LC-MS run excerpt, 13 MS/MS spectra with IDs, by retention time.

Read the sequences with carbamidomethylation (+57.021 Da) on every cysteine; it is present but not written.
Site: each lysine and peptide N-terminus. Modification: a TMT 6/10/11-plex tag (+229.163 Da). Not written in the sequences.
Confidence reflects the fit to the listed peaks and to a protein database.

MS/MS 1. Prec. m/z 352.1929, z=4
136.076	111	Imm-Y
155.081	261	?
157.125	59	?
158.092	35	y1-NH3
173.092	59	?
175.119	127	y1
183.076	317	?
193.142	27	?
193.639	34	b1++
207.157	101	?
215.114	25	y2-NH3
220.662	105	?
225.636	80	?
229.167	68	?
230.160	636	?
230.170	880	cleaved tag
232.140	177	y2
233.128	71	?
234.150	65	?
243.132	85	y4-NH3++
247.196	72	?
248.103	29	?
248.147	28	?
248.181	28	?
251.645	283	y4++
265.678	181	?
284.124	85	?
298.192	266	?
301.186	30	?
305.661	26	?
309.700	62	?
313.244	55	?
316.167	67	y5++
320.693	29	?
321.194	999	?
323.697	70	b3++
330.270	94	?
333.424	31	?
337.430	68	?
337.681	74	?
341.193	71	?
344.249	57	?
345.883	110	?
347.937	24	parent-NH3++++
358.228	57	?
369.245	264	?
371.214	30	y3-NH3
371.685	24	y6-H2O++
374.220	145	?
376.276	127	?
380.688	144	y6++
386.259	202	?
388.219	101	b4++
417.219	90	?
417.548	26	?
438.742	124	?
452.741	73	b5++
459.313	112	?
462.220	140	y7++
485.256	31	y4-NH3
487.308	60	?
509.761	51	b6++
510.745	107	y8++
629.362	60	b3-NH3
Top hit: RPYEENRGR 99%
Modifications: only the fixed ones | Precursor mass error: -0.0 ppm | Precursor neutral mass: 1404.742 Da

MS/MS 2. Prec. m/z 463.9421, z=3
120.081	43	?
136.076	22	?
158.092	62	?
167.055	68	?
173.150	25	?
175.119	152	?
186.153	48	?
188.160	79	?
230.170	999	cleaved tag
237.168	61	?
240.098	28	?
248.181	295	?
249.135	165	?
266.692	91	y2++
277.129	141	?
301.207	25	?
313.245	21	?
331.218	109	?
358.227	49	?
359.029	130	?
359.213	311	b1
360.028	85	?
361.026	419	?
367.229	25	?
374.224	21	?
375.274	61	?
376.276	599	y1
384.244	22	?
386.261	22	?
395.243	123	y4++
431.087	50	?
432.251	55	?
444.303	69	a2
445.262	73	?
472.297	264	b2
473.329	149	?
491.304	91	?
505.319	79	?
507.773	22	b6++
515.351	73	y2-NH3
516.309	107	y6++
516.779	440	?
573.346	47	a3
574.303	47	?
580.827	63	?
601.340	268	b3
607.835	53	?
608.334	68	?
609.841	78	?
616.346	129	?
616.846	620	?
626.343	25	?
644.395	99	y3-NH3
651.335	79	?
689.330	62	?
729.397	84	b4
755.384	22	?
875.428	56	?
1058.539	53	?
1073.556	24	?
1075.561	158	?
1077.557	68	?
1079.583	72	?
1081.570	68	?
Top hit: ELEQERK 99%
Modifications: only the fixed ones | Precursor mass error: +1.1 ppm | Precursor neutral mass: 1388.804 Da

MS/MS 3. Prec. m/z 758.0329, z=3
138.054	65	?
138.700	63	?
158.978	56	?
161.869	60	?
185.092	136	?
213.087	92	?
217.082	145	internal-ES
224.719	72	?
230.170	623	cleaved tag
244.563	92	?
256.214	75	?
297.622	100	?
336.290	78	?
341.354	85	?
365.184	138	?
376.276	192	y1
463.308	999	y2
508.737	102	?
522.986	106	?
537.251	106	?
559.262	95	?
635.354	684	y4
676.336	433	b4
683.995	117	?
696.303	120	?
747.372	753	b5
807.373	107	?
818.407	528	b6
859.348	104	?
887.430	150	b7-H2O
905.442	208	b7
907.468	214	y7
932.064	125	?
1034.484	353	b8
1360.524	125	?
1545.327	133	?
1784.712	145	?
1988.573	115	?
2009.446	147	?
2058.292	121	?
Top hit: EESTAASETTEGSQGDSK 99%
Modifications: only the fixed ones | Precursor mass error: +0.6 ppm | Precursor neutral mass: 2271.077 Da

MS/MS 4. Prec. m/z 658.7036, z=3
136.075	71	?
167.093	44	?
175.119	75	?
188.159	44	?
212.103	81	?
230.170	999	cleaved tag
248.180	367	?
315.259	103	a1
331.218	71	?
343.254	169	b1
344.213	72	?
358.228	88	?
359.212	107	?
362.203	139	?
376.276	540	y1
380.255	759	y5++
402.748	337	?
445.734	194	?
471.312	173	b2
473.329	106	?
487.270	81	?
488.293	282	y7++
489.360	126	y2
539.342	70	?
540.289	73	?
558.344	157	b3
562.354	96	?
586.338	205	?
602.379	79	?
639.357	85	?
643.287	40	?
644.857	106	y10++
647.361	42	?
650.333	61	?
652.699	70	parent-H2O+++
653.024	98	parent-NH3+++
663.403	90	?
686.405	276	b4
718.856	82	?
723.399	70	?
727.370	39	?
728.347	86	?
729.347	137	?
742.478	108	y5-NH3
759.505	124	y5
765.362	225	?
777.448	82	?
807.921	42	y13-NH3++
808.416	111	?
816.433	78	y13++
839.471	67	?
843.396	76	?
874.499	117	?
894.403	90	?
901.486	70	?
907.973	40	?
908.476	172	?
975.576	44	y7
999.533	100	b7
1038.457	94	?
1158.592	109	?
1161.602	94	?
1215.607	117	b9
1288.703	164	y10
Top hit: LQSQPTDTDGGRLK 99%
Modifications: only the fixed ones | Precursor mass error: -2.9 ppm | Precursor neutral mass: 1973.089 Da

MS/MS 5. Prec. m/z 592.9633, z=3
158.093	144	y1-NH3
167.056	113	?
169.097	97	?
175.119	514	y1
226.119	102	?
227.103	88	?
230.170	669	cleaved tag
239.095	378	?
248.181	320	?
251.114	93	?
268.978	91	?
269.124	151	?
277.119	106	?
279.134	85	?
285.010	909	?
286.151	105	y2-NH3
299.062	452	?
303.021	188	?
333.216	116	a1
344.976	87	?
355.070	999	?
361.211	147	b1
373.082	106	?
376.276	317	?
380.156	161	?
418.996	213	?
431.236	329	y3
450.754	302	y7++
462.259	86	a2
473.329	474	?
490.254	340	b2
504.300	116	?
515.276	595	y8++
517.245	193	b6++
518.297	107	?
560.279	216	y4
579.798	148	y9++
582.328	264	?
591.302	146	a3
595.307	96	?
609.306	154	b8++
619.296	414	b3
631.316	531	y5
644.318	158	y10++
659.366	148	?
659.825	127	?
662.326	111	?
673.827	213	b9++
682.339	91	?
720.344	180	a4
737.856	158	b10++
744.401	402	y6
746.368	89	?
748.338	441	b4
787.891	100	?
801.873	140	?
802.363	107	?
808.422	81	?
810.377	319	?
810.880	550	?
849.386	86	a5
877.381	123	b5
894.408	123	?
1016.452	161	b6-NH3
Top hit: MEEEERLAEQQR 99%
Modifications: only the fixed ones | Precursor mass error: +0.3 ppm | Precursor neutral mass: 1775.868 Da

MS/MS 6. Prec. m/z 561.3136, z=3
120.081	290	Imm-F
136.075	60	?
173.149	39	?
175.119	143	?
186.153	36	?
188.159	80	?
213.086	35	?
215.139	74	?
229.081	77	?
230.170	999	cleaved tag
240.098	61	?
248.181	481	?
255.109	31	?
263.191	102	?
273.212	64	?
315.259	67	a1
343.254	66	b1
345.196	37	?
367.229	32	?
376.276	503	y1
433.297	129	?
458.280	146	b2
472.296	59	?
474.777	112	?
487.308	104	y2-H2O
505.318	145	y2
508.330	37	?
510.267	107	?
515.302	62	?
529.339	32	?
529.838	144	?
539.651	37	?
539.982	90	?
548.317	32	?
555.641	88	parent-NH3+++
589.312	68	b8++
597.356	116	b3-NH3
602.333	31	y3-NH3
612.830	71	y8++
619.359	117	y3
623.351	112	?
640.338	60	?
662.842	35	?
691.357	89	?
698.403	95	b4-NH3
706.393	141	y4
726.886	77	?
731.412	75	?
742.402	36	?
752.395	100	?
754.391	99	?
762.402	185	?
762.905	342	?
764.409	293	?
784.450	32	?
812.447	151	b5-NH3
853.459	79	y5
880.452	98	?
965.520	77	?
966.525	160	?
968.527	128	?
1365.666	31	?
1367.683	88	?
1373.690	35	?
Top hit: IDRTNFSNEK 99%
Modifications: only the fixed ones | Precursor mass error: -0.7 ppm | Precursor neutral mass: 1680.919 Da

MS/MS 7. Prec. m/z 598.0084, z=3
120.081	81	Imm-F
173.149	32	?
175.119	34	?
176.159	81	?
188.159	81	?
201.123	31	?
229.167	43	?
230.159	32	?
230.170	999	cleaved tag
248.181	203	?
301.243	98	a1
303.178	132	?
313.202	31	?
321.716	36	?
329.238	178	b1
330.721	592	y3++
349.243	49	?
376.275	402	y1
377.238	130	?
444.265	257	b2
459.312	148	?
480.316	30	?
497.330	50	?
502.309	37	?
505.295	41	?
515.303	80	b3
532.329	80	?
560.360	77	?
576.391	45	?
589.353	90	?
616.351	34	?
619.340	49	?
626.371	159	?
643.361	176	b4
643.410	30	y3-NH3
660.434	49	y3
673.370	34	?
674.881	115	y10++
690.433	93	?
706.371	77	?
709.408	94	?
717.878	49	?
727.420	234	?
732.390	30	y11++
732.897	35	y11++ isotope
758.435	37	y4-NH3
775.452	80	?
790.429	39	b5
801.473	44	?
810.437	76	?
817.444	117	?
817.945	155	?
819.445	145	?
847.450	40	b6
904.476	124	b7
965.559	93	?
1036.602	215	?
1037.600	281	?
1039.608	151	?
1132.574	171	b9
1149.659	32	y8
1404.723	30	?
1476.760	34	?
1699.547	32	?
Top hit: VDAQFGGIDQRK 99%
Modifications: only the fixed ones | Precursor mass error: -0.6 ppm | Precursor neutral mass: 1791.003 Da

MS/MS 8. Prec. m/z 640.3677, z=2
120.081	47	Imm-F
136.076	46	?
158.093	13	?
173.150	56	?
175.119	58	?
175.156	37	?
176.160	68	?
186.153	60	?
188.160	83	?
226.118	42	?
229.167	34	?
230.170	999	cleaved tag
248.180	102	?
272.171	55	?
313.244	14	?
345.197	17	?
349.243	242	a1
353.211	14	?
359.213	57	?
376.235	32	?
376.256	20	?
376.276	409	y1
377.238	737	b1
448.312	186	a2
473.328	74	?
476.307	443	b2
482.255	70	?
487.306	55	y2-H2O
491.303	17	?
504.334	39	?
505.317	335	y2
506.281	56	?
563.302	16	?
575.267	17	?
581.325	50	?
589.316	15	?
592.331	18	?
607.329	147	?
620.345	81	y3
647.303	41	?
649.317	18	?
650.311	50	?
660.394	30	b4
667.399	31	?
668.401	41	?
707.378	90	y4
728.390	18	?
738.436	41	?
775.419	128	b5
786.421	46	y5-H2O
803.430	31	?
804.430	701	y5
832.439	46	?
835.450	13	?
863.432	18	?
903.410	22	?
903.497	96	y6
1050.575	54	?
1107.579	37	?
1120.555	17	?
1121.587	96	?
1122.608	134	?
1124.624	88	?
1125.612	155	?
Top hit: FVPSDEK 99%
Modifications: only the fixed ones | Precursor mass error: -1.3 ppm | Precursor neutral mass: 1278.721 Da

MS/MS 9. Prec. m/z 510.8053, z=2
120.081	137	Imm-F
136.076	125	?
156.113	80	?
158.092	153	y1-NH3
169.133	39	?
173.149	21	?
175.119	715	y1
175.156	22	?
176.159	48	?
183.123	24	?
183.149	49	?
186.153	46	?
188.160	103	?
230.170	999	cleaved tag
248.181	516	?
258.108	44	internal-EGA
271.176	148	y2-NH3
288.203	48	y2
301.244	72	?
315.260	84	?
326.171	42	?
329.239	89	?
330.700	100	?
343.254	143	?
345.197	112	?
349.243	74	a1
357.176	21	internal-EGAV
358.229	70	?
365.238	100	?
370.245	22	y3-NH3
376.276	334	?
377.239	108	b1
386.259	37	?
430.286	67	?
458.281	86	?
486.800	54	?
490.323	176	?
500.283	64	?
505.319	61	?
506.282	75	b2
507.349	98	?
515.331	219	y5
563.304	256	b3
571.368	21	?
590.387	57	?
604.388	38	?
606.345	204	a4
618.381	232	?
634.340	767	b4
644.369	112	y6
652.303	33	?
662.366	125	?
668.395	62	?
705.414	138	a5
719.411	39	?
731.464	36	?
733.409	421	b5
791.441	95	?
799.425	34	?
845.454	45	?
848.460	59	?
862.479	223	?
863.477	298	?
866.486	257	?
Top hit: FEGAVIR 95%
Modifications: only the fixed ones | Precursor mass error: -0.6 ppm | Precursor neutral mass: 1019.596 Da

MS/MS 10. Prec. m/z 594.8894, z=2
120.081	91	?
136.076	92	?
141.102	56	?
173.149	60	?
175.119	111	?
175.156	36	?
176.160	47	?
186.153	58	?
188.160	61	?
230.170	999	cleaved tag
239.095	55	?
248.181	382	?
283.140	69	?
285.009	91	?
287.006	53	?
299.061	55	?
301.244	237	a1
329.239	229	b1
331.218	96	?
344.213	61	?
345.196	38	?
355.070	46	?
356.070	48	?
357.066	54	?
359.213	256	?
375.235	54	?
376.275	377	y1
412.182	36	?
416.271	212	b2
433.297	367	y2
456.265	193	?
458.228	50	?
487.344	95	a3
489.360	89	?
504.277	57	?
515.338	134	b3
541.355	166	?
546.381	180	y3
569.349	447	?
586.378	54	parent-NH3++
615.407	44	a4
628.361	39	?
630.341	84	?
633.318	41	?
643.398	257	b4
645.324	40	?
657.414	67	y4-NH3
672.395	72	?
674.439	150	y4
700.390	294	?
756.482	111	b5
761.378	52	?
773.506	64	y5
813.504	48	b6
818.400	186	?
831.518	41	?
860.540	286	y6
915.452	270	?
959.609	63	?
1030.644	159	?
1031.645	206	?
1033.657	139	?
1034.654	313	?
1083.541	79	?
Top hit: VSVQLGK 99%
Modifications: only the fixed ones | Precursor mass error: -0.1 ppm | Precursor neutral mass: 1187.764 Da

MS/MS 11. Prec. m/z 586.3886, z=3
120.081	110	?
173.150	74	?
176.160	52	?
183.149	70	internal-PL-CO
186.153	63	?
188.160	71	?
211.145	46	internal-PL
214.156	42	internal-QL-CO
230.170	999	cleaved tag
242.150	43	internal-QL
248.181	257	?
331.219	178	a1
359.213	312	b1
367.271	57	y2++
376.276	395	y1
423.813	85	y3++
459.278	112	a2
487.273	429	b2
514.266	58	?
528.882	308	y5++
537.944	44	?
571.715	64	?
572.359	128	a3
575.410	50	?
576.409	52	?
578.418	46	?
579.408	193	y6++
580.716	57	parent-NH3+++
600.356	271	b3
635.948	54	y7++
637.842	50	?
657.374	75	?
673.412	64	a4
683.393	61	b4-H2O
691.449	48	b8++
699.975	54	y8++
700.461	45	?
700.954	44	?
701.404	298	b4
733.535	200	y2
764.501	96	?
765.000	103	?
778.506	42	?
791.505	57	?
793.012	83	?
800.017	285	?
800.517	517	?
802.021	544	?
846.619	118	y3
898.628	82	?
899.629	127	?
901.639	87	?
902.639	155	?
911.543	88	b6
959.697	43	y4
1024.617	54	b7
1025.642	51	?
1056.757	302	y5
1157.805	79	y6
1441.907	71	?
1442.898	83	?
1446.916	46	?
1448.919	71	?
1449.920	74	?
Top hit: EQLTPLIKK 99%
Modifications: only the fixed ones | Precursor mass error: +0.5 ppm | Precursor neutral mass: 1756.144 Da

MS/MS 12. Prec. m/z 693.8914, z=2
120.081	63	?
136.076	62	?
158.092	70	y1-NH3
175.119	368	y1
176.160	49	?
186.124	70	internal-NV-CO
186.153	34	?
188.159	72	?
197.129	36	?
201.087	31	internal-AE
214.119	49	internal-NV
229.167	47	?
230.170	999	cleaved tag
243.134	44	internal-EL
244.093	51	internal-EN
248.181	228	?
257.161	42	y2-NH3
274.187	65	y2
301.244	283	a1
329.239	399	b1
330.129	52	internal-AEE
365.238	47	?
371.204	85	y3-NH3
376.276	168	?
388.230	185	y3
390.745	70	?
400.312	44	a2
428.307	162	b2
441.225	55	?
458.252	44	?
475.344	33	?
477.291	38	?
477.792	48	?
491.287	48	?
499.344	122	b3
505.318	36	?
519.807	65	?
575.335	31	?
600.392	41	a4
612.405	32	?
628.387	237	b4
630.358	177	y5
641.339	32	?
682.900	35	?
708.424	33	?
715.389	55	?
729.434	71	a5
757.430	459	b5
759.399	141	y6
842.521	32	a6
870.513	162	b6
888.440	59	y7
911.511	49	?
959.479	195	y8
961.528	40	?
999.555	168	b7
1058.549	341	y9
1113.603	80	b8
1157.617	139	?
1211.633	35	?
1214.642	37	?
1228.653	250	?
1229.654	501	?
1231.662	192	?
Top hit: VVAEELENVR 99%
Modifications: only the fixed ones | Precursor mass error: -2.5 ppm | Precursor neutral mass: 1385.768 Da

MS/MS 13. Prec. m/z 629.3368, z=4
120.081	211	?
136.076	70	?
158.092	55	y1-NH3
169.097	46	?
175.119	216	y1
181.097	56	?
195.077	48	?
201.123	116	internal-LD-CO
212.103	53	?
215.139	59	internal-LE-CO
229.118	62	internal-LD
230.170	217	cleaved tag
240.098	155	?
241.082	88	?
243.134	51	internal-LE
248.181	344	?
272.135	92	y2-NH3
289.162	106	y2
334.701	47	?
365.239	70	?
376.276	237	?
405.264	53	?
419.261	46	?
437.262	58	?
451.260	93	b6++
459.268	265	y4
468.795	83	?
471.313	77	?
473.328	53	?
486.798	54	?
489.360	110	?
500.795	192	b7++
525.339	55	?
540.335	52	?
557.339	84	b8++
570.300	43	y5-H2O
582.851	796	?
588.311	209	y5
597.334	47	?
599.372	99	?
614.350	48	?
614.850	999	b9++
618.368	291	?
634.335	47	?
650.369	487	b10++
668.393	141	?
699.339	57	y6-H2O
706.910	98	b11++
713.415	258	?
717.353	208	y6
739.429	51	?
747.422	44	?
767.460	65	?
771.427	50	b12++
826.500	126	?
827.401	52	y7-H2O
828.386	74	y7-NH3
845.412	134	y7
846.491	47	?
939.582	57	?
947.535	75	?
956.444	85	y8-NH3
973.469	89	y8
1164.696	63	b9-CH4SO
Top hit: RTPM[Oxidation]GIVLDALEQQEEGINR 99%
Modifications: oxidation on M4 | Precursor mass error: +2.8 ppm | Precursor neutral mass: 2513.318 Da

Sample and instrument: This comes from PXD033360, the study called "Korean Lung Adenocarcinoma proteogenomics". The sample comes from Homo sapiens. Conditions of this sample: material: lung tissue; clinical group: never-smoker lung adenocarcinoma without EGFR or ALK alteration; extract: tryptic peptides, high-pH reversed-phase fraction, global proteome; fraction: 20. The digesting enzyme was trypsin. Instrument: Q Exactive, HCD.